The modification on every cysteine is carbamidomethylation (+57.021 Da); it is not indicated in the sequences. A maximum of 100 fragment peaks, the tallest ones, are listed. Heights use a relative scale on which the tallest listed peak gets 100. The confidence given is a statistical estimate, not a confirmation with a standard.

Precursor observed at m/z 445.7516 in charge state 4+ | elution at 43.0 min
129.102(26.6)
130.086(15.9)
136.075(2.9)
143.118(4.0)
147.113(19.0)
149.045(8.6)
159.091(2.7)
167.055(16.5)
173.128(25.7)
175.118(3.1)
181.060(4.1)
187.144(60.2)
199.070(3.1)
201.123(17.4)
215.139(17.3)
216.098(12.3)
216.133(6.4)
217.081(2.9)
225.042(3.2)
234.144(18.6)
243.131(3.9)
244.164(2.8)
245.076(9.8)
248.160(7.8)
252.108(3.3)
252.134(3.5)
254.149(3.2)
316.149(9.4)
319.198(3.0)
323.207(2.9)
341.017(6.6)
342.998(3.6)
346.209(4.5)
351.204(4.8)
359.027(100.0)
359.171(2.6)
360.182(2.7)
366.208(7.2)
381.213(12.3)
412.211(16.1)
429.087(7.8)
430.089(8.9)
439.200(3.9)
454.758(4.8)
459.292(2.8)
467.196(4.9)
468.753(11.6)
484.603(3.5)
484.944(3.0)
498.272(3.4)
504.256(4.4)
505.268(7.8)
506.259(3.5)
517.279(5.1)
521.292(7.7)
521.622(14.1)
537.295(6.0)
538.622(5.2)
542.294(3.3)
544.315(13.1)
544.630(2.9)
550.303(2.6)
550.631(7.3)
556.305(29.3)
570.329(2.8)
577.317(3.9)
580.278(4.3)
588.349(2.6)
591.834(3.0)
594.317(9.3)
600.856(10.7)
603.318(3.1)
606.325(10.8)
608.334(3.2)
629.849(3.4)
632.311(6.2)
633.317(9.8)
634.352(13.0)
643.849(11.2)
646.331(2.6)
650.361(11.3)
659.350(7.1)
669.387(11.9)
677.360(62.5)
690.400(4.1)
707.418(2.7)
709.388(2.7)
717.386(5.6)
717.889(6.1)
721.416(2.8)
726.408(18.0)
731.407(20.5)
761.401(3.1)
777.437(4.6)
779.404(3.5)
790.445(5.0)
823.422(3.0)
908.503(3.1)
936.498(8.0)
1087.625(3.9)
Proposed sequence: LSQNHISRIPPGVFSK (0.99)
Mods: none
Elemental formula: C80H130N24O22
Error: -1.0 ppm
Backbone bonds with an ion: 12 of 15
Species: Homo sapiens
Measured neutral mass: 1778.977 Da
Stretches of unproven order: S7-R8, P11-V13
Fragment assignments: 147.11 is y1; 234.14 is y2; 381.21 is y3; 634.35 is y6; 731.41 is y7; 366.21 is y7^2; 1087.63 is y10; 544.32 is y10^2; 600.86 is y11^2; 669.39 is y12^2; 726.41 is y13^2; 484.60 is y13^3; 556.31 is y15^3; 201.12 is b2; 580.28 is b5; 936.50 is b8; 468.75 is b8^2; 129.10 is y1-H2O; 130.09 is y1-NH3; 216.13 is y2-H2O; 717.89 is y13-NH3^2; 173.13 is a2; 908.50 is a8; 252.13 is int(PPG); 254.15 is int(PGV); 351.20 is int(PPGV); 467.20 is int(SQNH); 498.27 is int(PPGVF)

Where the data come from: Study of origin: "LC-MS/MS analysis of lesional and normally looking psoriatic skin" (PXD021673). The sample analysed here came from Homo sapiens. Sample conditions: material: healthy skin; clinical group: healthy volunteer. Enzyme used for proteolysis: trypsin. Instrument = Q Exactive; fragmentation = HCD.